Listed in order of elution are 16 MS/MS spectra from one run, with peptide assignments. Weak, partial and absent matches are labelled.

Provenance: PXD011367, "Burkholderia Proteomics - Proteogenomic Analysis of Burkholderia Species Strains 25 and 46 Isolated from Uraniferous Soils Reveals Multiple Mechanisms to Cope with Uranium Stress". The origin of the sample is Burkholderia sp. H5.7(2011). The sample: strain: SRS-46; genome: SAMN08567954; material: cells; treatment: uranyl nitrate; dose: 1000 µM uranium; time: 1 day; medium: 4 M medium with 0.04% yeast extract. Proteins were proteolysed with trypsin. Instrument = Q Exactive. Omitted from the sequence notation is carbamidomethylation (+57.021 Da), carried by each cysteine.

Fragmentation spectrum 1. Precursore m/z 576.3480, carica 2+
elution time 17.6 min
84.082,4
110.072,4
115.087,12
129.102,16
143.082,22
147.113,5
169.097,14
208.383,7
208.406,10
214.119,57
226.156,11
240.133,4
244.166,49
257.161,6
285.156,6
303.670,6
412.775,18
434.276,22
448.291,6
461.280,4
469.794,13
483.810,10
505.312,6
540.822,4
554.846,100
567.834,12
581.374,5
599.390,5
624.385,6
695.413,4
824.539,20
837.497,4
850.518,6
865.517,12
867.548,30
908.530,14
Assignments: {"y1 +K": 147.11, "y3 +WK": 461.28, "y6 +HLR": 867.55, "y6++": 434.28, "y7++ +A": 469.79, "b2 +NV": 214.12, "b3 +A": 285.16, "y1-H2O": 129.10, "y6-NH3": 850.52, "a3": 257.16, "parent-NH3++": 567.83, "imm. K-NH3": 84.08, "imm. H": 110.07}
Match: NVAHLRWKK [unlikely]

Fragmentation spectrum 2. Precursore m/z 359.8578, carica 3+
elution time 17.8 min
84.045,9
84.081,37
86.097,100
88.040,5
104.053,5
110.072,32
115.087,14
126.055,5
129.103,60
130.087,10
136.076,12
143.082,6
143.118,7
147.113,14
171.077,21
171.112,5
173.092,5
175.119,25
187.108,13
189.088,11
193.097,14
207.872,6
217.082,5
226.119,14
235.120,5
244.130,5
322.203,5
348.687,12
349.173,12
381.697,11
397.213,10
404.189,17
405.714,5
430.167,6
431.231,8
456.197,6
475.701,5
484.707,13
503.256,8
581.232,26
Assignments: nothing assigned
Match: unassigned

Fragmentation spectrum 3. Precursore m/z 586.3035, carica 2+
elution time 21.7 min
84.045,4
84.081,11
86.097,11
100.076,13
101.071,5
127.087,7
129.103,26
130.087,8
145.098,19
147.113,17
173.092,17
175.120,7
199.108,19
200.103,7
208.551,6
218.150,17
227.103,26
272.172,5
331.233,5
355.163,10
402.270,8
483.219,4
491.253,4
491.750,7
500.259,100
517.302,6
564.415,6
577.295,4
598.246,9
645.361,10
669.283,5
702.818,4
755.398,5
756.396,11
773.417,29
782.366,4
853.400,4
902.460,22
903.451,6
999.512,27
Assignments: nothing assigned
Match: unknown

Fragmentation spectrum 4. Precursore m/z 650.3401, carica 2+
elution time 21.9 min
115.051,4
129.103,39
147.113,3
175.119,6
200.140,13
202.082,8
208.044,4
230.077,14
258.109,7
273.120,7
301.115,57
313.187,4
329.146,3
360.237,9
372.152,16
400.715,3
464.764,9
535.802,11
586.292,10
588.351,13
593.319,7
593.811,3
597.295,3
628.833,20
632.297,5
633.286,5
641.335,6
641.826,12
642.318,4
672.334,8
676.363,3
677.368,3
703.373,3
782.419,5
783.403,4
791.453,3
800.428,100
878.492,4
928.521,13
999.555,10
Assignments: {"y1 +K": 147.11, "y10": 928.52, "y10++": 464.76, "y11 +A": 999.56, "y12++ +A": 535.80, "y13++ +D": 593.32, "b2 +ND": 230.08, "b3 +A": 301.12, "b4 +A": 372.15, "y1-H2O": 129.10, "y2-H2O": 200.14, "a2": 202.08, "a3": 273.12, "parent-H2O++": 641.34, "parent-NH3++": 641.83, "internal DAA": 258.11}
Match: NDAAGGPTVEAVAK [unlikely]

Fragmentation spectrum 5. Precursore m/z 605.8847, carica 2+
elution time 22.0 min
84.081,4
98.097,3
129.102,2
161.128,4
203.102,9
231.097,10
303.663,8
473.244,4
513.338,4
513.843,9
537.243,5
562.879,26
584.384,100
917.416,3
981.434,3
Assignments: nothing assigned
Match: no confident match

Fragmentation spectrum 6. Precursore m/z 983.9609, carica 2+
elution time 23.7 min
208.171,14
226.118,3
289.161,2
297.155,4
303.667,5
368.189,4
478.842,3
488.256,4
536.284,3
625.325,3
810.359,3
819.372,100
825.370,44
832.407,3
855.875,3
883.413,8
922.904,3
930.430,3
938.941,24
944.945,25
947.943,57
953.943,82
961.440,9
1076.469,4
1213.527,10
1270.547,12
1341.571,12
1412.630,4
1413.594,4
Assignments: nothing assigned
Match: unknown

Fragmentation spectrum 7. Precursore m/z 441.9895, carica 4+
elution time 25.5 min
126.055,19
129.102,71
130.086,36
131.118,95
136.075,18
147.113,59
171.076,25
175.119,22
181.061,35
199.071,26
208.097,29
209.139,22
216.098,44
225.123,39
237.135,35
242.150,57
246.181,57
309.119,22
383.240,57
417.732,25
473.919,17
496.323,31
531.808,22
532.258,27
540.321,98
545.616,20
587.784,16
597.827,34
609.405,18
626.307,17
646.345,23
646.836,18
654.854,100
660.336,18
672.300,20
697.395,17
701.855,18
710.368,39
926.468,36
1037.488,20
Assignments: nothing assigned
Match: no reliable match

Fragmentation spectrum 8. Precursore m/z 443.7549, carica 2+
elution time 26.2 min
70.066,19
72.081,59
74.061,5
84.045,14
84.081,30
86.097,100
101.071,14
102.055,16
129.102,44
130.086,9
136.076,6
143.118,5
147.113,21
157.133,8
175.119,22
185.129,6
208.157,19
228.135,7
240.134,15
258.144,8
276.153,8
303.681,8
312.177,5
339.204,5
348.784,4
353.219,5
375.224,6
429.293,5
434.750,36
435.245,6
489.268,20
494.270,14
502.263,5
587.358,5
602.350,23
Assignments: {"y1 +K": 147.11, "y2 +E": 276.15, "y3 +V": 375.22, "y4 +N": 489.27, "y5 +L": 602.35, "y1-H2O": 129.10, "y1-NH3": 130.09, "y2-H2O": 258.14, "b5-H2O": 494.27, "a1": 101.07, "parent-H2O++": 434.75, "internal LN": 228.14, "imm. V": 72.08, "imm. E-H2O": 84.05, "imm. K-NH3": 84.08, "imm. L/I": 86.10, "imm. E": 102.06}
Match: QGVLNVEK [probable]
Chemical formula: C38H67N11O13 | Backbone bonds with an ion: 5 of 7

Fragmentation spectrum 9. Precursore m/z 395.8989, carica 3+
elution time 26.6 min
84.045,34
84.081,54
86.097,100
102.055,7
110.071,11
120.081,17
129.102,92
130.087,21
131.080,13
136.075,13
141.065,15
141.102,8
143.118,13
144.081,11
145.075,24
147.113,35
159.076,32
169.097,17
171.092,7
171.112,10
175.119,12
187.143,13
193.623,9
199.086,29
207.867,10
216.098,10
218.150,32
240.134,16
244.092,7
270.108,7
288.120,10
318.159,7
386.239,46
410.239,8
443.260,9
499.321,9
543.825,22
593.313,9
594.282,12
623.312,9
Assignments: nothing assigned
Match: unknown

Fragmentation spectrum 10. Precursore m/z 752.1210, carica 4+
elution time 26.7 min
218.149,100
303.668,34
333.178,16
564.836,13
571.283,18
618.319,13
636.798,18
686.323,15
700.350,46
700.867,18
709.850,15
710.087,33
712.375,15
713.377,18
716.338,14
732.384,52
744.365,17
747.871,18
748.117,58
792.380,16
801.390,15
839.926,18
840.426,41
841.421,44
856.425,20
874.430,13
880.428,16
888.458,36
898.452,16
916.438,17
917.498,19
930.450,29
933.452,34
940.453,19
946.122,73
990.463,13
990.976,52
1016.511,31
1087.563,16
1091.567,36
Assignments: nothing assigned
Match: unknown

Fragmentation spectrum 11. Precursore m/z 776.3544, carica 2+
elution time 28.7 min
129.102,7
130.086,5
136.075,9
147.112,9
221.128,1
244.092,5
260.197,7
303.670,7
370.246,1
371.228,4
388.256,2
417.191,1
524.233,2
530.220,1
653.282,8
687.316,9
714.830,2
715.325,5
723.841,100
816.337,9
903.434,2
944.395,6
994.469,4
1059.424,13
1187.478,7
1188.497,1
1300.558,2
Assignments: nothing assigned
Match: no confident match

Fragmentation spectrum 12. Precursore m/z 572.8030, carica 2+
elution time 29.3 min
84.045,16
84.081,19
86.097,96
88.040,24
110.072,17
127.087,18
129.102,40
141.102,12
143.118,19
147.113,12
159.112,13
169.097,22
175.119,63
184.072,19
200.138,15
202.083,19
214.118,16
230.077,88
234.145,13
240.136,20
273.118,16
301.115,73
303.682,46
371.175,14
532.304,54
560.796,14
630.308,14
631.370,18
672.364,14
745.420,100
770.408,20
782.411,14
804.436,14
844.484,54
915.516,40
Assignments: nothing assigned
Match: unidentified

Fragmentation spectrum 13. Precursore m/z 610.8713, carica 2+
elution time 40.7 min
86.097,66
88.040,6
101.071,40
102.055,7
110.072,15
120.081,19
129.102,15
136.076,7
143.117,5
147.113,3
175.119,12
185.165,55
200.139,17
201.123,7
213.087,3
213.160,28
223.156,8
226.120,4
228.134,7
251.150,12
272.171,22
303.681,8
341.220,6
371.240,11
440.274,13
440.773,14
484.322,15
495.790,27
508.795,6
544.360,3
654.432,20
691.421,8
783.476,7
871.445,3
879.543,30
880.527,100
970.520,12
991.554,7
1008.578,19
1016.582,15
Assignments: nothing assigned
Match: not identified

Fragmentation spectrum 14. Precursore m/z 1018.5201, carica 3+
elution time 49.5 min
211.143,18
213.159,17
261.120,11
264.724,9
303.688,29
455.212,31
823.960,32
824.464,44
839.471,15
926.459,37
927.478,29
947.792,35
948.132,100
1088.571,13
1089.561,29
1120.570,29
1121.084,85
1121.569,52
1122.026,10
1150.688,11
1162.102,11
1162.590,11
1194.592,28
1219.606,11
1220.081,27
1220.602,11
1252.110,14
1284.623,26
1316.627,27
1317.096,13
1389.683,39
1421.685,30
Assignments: nothing assigned
Match: unassigned

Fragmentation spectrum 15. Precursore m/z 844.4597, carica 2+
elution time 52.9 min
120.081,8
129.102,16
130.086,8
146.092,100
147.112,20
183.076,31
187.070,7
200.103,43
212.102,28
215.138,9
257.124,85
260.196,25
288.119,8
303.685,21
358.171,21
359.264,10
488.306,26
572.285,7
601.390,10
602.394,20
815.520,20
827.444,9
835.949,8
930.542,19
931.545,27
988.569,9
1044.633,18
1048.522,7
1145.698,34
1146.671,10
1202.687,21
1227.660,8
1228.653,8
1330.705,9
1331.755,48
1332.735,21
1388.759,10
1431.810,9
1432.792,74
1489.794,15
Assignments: nothing assigned
Match: no peptide assigned

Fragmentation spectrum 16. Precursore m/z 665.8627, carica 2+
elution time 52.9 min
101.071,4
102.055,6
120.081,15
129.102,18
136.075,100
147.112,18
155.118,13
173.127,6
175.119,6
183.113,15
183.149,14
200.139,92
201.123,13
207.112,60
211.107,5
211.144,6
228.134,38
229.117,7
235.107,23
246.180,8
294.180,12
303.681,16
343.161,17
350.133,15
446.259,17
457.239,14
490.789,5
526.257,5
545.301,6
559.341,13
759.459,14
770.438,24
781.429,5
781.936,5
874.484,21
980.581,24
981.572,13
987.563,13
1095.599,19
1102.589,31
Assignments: nothing assigned
Match: unassigned
A peptide near this m/z would explain some peaks: NLDLDSIIAEVK [z=2] - y1 147.11, b2 228.13, y2 246.18, b3 343.16, y4 446.26, y5 559.34, y7 759.46, y8 874.48